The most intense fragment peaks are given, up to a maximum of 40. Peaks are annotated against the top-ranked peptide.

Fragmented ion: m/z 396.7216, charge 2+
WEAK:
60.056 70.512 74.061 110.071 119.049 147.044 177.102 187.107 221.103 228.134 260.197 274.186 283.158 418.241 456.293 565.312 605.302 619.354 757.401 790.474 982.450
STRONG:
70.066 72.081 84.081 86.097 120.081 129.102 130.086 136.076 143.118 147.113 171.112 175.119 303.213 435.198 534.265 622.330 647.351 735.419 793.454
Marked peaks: y1 at 175.119, y2 at 303.213, y3 at 418.241, y4 at 565.312, y4²⁺ at 283.158, y5 at 622.330, y6 at 735.419, b2 at 171.112, b3 at 228.134, y5-NH3 at 605.302, a2 at 143.118, imm(K-NH3) at 84.081, imm(L/I) at 86.097, imm(F) at 120.081
Peptide call: GLGFDKR - confident
Calculated monoisotopic mass: 791.4290 Da
Error: -0.4 ppm
Matched intensity: 53%
Measured neutral mass: 791.429 Da

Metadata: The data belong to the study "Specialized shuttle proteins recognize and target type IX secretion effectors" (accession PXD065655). Sample species: Flavobacterium johnsoniae. Sample details: strain: CJ1827 (streptomycin-resistant derivative of ATCC 17061); material: cell lysate; medium: Casitone Yeast Extract (CYE); extract: anti-GFP co-immunoprecipitation after DSSO cross-linking. The peptides result from digestion with trypsin. MS/MS acquired on Q Exactive Plus. The peak lists were processed by MaxQuant, which moves fragments of known charge to their 1+ m/z.